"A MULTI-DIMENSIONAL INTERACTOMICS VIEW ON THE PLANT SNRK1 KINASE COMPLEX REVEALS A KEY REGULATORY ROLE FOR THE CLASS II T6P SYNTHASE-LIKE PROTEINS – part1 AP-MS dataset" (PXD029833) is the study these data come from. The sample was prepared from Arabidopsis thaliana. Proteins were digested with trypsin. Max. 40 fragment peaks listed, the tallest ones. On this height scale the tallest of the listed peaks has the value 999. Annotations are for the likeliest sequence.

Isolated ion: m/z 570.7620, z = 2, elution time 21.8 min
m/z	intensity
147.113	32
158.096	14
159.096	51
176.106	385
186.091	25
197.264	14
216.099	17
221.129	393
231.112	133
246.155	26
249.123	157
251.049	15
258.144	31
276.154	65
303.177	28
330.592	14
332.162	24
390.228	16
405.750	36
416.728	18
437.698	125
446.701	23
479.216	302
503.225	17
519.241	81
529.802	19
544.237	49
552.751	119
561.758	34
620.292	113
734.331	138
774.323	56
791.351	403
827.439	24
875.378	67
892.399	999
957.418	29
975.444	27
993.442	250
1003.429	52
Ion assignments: y1 at 147.113, NT internal at 216.099, a2 at 221.129, b2-H2O at 231.112, b2 at 249.123, y2-H2O at 258.144, y2 at 276.154, b3-H2O at 332.162, y8-H2O++ at 437.698, y8++ at 446.701, b5-H2O at 503.225, y4 at 519.241, parent-H2O++ at 561.758, y5 at 620.292, y6 at 734.331, y7-NH3 at 774.323, y7 at 791.351, y8-NH3 at 875.378, y8 at 892.399, y9-H2O at 975.444, y9 at 993.442
Top hit: FTTGNTNEEK (99%)
Modified residues: none
Chemical formula: C47H73N13O20
Monoisotopic mass: 1139.5095 Da
Error: -0.0 ppm
Bond coverage: 8 of 9
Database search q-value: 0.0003
Neutral mass: 1139.509 Da
Order not shown by the fragments: N7-E8